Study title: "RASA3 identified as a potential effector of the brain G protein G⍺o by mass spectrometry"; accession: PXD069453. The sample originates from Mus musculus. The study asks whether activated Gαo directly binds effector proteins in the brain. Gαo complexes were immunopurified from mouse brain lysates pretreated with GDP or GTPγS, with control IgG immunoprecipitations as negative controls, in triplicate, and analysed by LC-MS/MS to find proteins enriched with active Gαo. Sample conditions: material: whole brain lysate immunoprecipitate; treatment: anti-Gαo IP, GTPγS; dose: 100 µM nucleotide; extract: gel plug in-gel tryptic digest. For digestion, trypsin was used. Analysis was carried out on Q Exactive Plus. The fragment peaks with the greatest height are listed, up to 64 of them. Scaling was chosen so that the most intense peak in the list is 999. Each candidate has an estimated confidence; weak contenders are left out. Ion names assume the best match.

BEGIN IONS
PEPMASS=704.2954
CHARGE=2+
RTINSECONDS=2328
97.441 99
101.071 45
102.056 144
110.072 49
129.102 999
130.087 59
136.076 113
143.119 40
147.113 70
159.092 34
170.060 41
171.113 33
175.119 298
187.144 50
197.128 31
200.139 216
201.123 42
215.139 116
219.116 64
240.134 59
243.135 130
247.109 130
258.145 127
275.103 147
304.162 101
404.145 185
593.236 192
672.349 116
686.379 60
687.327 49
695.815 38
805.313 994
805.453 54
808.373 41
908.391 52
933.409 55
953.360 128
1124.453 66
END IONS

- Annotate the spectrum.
  y1 (175.119) | y2 (304.162) | y4 (593.236) | y6 (805.313) | y7 (933.409) | b2 (275.103) | b3 (404.145) | a2 (247.109) | int AK (200.139) | imm. Q (101.071) | imm. E (102.056) | imm. Y (136.076)

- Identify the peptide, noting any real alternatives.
  [Gln->pyro-Glu]-QYEAKPDC[Carbamidomethyl]EER (confident, 99%)

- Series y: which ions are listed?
  y1, y2, y4, y6 and y7.

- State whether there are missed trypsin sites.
  No, none.

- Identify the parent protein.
  Ras-specific guanine nucleotide-releasing factor 1 (Rasgrf1, P27671), residues 366 to 376.